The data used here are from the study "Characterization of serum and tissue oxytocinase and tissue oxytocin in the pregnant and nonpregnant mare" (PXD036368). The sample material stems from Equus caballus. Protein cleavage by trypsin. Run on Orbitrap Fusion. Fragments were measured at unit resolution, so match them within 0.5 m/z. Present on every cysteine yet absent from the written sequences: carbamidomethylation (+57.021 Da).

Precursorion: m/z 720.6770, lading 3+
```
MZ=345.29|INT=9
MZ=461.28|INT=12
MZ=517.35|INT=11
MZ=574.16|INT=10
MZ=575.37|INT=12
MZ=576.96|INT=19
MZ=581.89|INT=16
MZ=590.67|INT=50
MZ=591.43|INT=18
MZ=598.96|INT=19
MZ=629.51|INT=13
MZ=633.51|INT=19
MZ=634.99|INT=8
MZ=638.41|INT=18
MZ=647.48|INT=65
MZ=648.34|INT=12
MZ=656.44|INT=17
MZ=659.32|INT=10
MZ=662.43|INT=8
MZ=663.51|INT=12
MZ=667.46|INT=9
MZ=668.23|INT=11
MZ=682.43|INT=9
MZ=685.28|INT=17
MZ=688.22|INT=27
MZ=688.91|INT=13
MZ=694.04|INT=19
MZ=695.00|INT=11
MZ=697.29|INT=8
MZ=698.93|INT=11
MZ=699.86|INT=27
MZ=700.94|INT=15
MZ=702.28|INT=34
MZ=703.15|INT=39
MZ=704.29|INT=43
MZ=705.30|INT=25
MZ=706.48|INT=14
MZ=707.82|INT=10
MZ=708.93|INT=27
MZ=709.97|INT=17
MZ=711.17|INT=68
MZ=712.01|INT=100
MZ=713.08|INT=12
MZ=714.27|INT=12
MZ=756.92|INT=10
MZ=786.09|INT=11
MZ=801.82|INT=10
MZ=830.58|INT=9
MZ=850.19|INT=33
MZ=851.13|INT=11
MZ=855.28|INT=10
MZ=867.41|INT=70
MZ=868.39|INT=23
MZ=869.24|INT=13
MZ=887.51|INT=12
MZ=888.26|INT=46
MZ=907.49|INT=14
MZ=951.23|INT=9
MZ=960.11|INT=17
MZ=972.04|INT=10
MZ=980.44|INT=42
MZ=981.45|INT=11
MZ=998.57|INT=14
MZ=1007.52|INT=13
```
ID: LQKEEEM[+15.9949]EFLYNENTVK, 0.99
Molecular formula: C94H146N22O34S; Precursor error: -0.0 ppm; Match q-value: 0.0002; Neutral mass: 2159.009 Da
Fragment ions: y4 (461.28), b8^2 (517.35), b9^2 (590.67), b10^2 (647.48), y11^2 (702.28), y6 (704.29), y6 isotope (705.30), b12^2 (786.09), b13^2 (850.19), y7 (867.41), y7 isotope (868.39), b14^2 (907.49), y15^2 (960.11), y8 (980.44), y8 isotope (981.45), b16^2 (1007.52)